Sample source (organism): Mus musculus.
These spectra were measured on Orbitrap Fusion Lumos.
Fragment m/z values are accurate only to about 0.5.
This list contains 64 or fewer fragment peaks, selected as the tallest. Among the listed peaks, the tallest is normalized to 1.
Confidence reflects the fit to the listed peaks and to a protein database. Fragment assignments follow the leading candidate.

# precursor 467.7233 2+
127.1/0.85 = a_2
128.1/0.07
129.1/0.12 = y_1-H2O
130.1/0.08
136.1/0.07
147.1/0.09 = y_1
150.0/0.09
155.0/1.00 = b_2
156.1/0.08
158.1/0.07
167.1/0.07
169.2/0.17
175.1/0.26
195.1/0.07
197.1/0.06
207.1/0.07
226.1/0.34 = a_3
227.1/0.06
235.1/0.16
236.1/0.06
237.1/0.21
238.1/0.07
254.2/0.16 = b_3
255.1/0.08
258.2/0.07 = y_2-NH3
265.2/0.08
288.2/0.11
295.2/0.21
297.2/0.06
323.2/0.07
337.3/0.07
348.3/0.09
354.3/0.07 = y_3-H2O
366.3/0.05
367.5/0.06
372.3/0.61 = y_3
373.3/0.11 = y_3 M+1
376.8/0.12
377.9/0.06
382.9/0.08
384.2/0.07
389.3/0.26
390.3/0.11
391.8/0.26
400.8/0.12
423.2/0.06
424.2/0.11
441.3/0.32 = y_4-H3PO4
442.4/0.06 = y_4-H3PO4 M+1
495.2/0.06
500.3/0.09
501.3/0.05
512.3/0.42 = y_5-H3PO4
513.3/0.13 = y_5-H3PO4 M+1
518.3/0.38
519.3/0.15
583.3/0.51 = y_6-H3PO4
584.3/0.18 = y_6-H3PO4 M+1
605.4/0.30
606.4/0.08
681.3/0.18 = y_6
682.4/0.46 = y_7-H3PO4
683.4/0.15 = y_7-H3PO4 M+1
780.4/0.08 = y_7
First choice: GPVAAS[Phospho]PQK - secure
Theoretical neutral mass: 933.4321 Da; Source protein: A-kinase anchor protein 5 (Akap5, D3YVF0); Taxon: Mus musculus; Precursor neutral mass: 933.432 Da